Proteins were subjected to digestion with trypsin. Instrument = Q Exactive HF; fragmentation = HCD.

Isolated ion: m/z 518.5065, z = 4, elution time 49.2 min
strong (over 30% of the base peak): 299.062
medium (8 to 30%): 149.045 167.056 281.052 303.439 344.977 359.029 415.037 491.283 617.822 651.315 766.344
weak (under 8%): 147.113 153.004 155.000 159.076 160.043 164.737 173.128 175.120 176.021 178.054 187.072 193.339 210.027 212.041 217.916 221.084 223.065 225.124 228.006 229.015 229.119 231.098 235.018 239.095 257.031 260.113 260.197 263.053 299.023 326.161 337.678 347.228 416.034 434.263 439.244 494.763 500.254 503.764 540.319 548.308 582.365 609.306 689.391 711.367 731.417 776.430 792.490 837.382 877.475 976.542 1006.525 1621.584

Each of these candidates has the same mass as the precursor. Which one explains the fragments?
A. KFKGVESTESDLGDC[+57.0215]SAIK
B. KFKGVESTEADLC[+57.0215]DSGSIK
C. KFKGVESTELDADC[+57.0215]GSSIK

KFKGVESTELDADC[+57.0215]GSSIK, option C.

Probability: 99%
Annotated peaks:
y(1) +K	147.11
y(2) +I	260.20
y(3) +S	347.23
y(4) +S	434.26
y(5) +G	491.28
y(6) +C[+57.0215]	651.32
y(6)^2	326.16
y(7) +D	766.34
y(8) +A	837.38
b(6)	689.39
b(7) +S	776.43
b(8) +T	877.48
b(8)^2	439.24
b(9) +E	1006.53
b(9)^2	503.76
b(11)^2 +LD	617.82
b(9)-H2O^2	494.76
b(11)-NH3^2	609.31